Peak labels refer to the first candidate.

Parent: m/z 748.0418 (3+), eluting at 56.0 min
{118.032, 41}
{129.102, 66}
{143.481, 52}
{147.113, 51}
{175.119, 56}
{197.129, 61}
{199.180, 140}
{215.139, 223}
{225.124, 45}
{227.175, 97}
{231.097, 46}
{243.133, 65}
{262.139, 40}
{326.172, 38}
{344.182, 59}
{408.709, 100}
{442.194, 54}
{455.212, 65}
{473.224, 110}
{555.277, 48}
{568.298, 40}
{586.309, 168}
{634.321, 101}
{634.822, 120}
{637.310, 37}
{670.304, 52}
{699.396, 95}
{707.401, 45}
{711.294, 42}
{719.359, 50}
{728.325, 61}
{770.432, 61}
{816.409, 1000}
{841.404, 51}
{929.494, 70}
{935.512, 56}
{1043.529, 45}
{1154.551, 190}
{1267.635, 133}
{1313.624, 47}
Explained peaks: y7 = 816.409, a2 = 215.139, b5 = 586.309, int(II-CO) = 199.180, b4 = 473.224, y7++ = 408.709, int(II) = 227.175, b6 = 699.396, y8 = 929.494, y1-H2O = 129.102, b4-H2O = 455.212, b2 = 243.133, b7 = 770.432, b3 = 344.182, int(PSEQ) = 442.194, int(PSEQID) = 670.304, y1 = 147.113, y6 = 719.359, int(PSEQI) = 555.277, b12 = 1313.624, int(TE) = 231.097, b2-H2O = 225.124, y9 = 1043.529, y2 = 262.139, b5-H2O = 568.298, b3-H2O = 326.172
ID: [Acetyl]-SITEIIAEADNNIPSEQIDK
Probability: 85%
Chemical formula: C95H156N24O38
Share of listed intensity explained: 73%
Cleavages seen: 12 of 19
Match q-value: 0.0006
From protein: Condensin complex subunit 1 (dpy-28, Q9U2M1)
Protein positions: 47-66
Protein's organism: Caenorhabditis elegans

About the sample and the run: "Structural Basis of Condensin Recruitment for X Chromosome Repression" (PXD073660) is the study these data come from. Taxonomy: Caenorhabditis elegans. Conditions of this sample: treatment: BS3 cross-linking; dose: 0.5 mM BS3; extract: in-gel trypsin digest of cross-linked bands. The enzyme used for digestion was trypsin. Mass spectrometer: Orbitrap Ascend.